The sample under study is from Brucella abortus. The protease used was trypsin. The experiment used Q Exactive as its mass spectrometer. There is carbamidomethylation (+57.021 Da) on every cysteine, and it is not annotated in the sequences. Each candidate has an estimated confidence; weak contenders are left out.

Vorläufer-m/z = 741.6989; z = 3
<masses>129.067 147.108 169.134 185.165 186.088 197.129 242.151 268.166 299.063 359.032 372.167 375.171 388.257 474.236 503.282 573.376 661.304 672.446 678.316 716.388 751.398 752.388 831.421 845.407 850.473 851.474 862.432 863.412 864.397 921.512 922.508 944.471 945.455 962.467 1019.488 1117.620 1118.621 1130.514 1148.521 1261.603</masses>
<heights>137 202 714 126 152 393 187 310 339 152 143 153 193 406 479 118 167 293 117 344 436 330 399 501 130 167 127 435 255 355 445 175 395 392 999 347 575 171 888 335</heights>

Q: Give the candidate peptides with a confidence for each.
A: QYTVWGQVIEGMDNVDQIK (0.99)

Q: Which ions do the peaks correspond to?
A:
ion	m/z
y3	388.26
y4	503.28
y6	716.39
y7	831.42
y9	1019.49
y10	1148.52
b5	678.32
b7	863.41
b8	962.47
b11	1261.60
y10-H2O	1130.51
b3-H2O	375.17
b4-H2O	474.24
b5-NH3	661.30
b7-H2O	845.41
b8-H2O	944.47
b8-NH3	945.46
int GQ	186.09
int QI	242.15
int WGQ	372.17